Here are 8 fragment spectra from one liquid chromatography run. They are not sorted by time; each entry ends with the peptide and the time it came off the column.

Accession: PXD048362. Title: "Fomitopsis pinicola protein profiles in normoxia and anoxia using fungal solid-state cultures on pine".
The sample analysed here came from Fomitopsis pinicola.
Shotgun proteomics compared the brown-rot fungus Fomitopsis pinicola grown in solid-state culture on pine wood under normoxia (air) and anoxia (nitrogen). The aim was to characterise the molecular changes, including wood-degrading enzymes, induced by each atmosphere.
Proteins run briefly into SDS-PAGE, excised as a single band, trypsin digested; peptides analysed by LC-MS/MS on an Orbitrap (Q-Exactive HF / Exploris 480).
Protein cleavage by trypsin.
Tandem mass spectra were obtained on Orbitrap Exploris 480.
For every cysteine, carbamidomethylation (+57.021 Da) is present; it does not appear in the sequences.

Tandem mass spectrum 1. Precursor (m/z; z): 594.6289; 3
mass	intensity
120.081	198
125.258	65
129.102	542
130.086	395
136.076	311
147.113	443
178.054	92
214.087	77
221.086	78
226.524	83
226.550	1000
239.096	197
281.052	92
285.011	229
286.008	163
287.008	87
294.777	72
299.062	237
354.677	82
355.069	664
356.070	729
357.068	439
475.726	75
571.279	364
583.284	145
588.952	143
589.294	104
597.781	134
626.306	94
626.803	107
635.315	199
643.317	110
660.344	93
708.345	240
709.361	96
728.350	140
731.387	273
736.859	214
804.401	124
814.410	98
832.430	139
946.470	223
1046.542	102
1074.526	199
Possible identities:
#1 NFRELATNQHGFGYK	99%
Annotation: 129.102 (y1-H2O), 147.113 (y1), 130.086 (y1-NH3), 571.279 (y5), 136.076 (imm. Y), 731.387 (b6), 708.345 (y6), 946.470 (b8), 736.859 (b13 2+), 1074.526 (b9), 120.081 (imm. F), 588.952 (prec-NH3 3+), 728.350 (b13-NH3 2+), 832.430 (b7), 597.781 (b10-NH3 2+), 643.317 (b5-NH3), 626.803 (b11-NH3 2+ 13C), 1046.542 (a9), 814.410 (b7-H2O), 626.306 (b11-NH3 2+), 660.344 (b5), 354.677 (y6 2+), 475.726 (y8 2+)
Retention time: 33.7 min

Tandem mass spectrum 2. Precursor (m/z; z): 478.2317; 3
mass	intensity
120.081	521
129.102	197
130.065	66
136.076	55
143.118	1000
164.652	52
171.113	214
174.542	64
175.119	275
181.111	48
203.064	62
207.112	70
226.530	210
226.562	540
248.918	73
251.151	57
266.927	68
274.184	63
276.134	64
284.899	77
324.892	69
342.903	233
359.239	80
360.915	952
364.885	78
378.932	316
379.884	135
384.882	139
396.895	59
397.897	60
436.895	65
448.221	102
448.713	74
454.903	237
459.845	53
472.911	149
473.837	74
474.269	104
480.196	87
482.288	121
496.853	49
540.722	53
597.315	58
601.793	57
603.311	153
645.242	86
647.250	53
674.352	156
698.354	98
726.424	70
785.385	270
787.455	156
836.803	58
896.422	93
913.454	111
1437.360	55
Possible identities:
#1 GIDSFQSTDAHVR	99%
Annotation: 143.118 (a2), 120.081 (imm. F), 175.119 (y1), 785.385 (y7), 171.113 (b2), 482.288 (y4), 913.454 (y8), 448.221 (y8-H2O 2+), 698.354 (y6), 896.422 (y8-NH3), 448.713 (y8-NH3 2+), 274.184 (y2), 597.315 (y5)
Likely interfering peptide: LHCSM[+15.9949]LAEDAIR [z=3] - 251.151 (b2), 359.239 (y3), 474.269 (y4), 603.311 (y5), 674.352 (y6)
Retention time: 27.3 min

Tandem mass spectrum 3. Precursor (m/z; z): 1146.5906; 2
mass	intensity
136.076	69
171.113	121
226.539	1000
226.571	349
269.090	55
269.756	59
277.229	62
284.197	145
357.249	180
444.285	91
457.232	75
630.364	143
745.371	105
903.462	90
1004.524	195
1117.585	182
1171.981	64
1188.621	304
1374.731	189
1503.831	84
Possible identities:
#1 VAILDDYQSVALTSADWSPLK	99%
Annotation: 1188.621 (y11), 1004.524 (y9), 1374.731 (y13), 1117.585 (y10), 357.249 (y3), 284.197 (b3), 630.364 (y5), 171.113 (b2), 444.285 (y4), 903.462 (y8), 457.232 (int(ILDD)), 136.076 (imm. Y)
Retention time: 97.7 min

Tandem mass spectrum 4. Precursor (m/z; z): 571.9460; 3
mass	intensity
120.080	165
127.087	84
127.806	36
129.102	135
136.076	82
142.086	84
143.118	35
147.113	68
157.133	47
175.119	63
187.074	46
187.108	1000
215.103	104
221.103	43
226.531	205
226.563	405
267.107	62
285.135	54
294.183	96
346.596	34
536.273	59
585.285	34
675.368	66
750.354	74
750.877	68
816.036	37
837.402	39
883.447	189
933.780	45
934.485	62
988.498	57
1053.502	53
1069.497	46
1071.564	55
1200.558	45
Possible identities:
#1 DVDAIEHTASPFHFK	99%
Annotation: 187.108 (a2), 120.080 (imm. F), 129.102 (y1-H2O), 215.103 (b2), 294.183 (y2), 750.354 (y13 2+), 147.113 (y1), 675.368 (y5), 267.107 (int(EH)), 934.485 (y8), 536.273 (y9 2+), 285.135 (int(FH)), 187.074 (int(DA)), 1200.558 (y10)
Retention time: 54.4 min

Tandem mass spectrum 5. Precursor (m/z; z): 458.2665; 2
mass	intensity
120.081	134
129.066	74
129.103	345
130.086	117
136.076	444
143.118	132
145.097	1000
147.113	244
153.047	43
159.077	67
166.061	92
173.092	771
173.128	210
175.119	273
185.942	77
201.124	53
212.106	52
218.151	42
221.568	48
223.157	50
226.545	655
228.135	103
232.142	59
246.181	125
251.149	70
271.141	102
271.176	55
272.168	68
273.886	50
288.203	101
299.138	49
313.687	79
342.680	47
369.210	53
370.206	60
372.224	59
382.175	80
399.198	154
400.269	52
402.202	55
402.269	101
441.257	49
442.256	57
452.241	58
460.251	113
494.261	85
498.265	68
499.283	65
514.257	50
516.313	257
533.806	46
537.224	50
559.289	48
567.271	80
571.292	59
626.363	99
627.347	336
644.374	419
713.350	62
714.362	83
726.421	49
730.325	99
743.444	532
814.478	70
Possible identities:
#1 TAVQNGVVK	99%
Annotation: 145.097 (a2), 173.092 (b2), 743.444 (y7), 644.374 (y6), 129.103 (y1-H2O), 627.347 (y6-NH3), 516.313 (y5), 147.113 (y1), 399.198 (int(VQNG)), 246.181 (y2), 130.086 (y1-NH3), 228.135 (int(VQ)), 271.141 (int(NGV)), 402.269 (y4), 814.478 (y8), 499.283 (y5-NH3), 370.206 (int(NGVV)), 372.224 (y7 2+), 514.257 (b5), 726.421 (y7-NH3)
Retention time: 14.7 min

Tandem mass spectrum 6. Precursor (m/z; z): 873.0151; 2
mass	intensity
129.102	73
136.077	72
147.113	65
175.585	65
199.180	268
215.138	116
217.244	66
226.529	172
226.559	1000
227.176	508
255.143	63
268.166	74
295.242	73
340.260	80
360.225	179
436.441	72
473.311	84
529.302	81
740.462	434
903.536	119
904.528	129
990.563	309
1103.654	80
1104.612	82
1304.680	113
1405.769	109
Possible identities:
#1 LLITSNLSYPVAIAAAK	99%
Annotation: 227.176 (b2), 740.462 (y8), 990.563 (y10), 199.180 (a2), 360.225 (y4), 903.536 (y9), 215.138 (int(IT)), 1405.769 (y14), 473.311 (y5), 1103.654 (y11), 340.260 (b3), 268.166 (int(PVA)), 129.102 (y1-H2O), 136.077 (imm. Y), 147.113 (y1)
Retention time: 82.1 min

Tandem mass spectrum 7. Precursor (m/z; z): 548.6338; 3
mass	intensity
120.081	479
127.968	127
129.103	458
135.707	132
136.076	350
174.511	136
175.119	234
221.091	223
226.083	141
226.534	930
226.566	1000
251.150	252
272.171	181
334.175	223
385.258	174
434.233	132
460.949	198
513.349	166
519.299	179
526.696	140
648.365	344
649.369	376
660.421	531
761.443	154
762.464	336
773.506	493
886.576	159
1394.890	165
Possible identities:
#1 QDGNTNQLIFKIPR	99%
Annotation: 660.421 (y5), 773.506 (y6), 120.081 (imm. F), 175.119 (y1), 272.171 (y2), 385.258 (y3), 513.349 (y4), 886.576 (y7), 226.083 (b2-H2O)
Retention time: 56.7 min

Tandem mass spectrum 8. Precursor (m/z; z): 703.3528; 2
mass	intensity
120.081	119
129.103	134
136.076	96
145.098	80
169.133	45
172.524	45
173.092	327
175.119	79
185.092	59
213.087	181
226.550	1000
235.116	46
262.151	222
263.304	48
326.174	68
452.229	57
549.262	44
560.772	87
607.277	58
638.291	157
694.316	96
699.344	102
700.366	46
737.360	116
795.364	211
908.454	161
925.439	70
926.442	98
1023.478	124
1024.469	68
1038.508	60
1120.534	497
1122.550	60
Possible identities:
#1 TALPDLTSVMDSR	99%
Annotation: 1120.534 (y10), 173.092 (b2), 262.151 (y2), 795.364 (y7), 213.087 (int(PD)), 908.454 (y8), 1023.478 (y9), 694.316 (y6), 560.772 (y10 2+), 145.098 (a2), 175.119 (y1), 185.092 (int(PD-CO)), 607.277 (y5)
Retention time: 76.2 min